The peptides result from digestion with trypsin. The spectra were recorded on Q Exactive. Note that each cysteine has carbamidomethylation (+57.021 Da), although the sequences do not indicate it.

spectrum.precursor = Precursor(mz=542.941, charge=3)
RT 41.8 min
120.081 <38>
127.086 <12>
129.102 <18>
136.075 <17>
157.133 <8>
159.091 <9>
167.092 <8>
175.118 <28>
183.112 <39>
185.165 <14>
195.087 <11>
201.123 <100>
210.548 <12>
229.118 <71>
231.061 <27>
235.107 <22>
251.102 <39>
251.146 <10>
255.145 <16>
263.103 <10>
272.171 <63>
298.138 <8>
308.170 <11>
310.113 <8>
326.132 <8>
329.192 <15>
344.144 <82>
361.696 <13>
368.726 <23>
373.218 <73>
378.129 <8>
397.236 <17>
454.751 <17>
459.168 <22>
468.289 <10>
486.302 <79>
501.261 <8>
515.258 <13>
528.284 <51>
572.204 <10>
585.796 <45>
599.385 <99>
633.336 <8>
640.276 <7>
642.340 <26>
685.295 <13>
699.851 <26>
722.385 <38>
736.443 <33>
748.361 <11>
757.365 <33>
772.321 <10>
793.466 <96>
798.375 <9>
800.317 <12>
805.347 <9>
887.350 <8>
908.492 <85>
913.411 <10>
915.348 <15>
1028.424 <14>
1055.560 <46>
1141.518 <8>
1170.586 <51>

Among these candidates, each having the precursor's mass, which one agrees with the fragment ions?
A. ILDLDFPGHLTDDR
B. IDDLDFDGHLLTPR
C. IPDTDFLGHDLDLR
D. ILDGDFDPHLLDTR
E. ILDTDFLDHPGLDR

B. Tally of matched b and y ions: 2 for A, 22 for B, 2 for C, 2 for D and 2 for E.

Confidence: 99%
Fragment matches: 120.081 is imm(F); 167.092 is internal GH-CO; 175.118 is y1; 195.087 is internal GH; 201.123 is a2; 229.118 is b2; 231.061 is internal DD; 235.107 is internal DF-CO; 255.145 is y2-NH3; 263.103 is internal DF; 272.171 is y2; 308.170 is internal GHL; 310.113 is internal DGH; 326.132 is b3-H2O; 344.144 is b3; 368.726 is y6++; 373.218 is y3; 378.129 is internal DFD; 397.236 is y7++; 454.751 is y8++; 459.168 is internal DDLD; 468.289 is y4-H2O; 486.302 is y4; 528.284 is y9++; 585.796 is y10++; 599.385 is y5; 633.336 is y11-H2O++; 642.340 is y11++; 699.851 is y12++; 736.443 is y6; 748.361 is y13-H2O++; 757.365 is y13++; 793.466 is y7; 908.492 is y8; 1028.424 is b9; 1055.560 is y9; 1141.518 is b10; 1170.586 is y10